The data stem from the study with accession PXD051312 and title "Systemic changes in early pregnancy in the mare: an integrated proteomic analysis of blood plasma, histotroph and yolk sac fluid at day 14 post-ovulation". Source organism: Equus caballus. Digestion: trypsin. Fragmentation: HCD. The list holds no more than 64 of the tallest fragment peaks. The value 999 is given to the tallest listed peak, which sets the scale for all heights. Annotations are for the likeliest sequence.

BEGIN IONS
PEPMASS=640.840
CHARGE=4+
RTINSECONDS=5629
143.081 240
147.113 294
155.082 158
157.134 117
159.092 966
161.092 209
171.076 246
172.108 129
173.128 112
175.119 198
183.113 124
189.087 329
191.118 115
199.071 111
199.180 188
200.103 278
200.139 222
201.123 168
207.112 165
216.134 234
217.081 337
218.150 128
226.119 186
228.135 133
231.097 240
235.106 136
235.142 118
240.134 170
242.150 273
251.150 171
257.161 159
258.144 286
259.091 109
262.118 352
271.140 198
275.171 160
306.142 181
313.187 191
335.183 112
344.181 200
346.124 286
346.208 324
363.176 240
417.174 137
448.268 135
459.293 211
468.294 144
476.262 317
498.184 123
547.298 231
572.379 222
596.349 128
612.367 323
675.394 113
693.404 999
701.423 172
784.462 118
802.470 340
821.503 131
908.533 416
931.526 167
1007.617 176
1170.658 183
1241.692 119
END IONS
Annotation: 693.404 (y7) | 908.533 (y9) | 189.087 (b2) | 476.262 (internal PGAHL) | 147.113 (y1) | 346.124 (internal SEE) | 171.076 (b2-18) | 363.176 (internal PGAH) | 547.298 (internal PGAHLA) | 200.139 (y2-18) | 161.092 (a2) | 271.140 (internal QAA) | 313.187 (internal LQA) | 226.119 (internal PGA) | 1170.658 (y11) | 306.142 (internal AAY) | 1007.617 (y10) | 201.123 (y2-17) | 468.294 (y4) | 821.503 (y8) | 596.349 (y6) | 218.150 (y2) | 1241.692 (y12)
Candidate sequences: {"STSEEVFNILQAAYVSKPGAHLAK": 0.90}
Theoretical neutral mass: 2559.3333 Da | Cleavages seen: 11 of 23 | Source protein: Hepatocyte growth factor receptor (MET, Q2QLA9) | Location: 308-331 | Species: Equus caballus | Precursor neutral mass: 2559.331 Da